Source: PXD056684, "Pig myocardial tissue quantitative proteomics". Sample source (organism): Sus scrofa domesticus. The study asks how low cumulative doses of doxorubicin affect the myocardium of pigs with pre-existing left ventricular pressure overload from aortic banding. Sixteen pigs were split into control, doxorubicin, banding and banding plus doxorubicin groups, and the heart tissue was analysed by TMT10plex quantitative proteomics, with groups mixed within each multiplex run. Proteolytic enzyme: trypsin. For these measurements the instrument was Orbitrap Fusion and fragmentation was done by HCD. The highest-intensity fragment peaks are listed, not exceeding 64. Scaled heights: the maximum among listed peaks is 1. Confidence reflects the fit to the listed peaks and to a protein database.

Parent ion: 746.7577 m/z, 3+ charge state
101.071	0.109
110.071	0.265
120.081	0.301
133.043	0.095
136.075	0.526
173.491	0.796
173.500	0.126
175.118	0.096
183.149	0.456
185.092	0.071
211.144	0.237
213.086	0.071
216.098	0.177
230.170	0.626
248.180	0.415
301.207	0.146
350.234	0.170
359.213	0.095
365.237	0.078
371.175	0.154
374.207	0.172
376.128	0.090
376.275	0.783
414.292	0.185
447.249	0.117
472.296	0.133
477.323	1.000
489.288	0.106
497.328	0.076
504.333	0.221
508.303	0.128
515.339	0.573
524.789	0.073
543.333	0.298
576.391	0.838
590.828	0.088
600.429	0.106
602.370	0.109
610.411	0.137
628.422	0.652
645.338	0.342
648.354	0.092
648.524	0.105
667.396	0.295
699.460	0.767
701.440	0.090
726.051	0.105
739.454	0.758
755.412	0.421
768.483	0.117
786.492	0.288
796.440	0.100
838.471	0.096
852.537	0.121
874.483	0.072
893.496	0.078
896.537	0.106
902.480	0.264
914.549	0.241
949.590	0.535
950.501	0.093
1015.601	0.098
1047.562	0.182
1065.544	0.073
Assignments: 376.275: y1 +K(+229.16), 477.323: y2 +T, 576.391: y3 +V, 739.454: y4 +Y, 852.537: y5 +L, 949.590: y6 +P, 301.207: b1 +(+229.16)-A, 414.292: b2 +I, 515.339: b3 +T, 628.422: b4 +I, 699.460: b5 +A, 786.492: b6 +S, 914.549: b7 +Q, 1015.601: b8 +T, 497.328: b3-H2O, 610.411: b4-H2O, 768.483: b6-H2O, 896.537: b7-H2O, 600.429: a4, 183.149: internal PL-CO, 211.144: internal PL, 216.098: internal SQ, 371.175: internal C(+57.02)PL, 374.207: internal PLY, 376.128: internal TNC(+57.02), 101.071: immonium Q, 133.043: immonium C(cam), 136.075: immonium Y, 230.170: intact tag
Proposed sequence: (+229.16)-AITIASQTNC(+57.02)PLYVTK(+229.16)
Conf.: firm
Molecular formula: C94[13C]8H170N22[15N]2O29S
Calculated mass: 2237.2495 Da
Explained intensity: 62%
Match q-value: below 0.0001
Measured neutral mass: 2237.251 Da
Residues the ladder does not order: N9-C10
Another precursor seems to contribute: (+229.16)-ELAPDFYQPGPEYQK(+229.16) (3+, m/z 747.39): 472.296: b2, 504.333: y2, 543.333: b3, 667.396: y3, 755.412: b5, 796.440: y4, 893.496: y5, 902.480: b6, 1047.562: y7, 1065.544: b7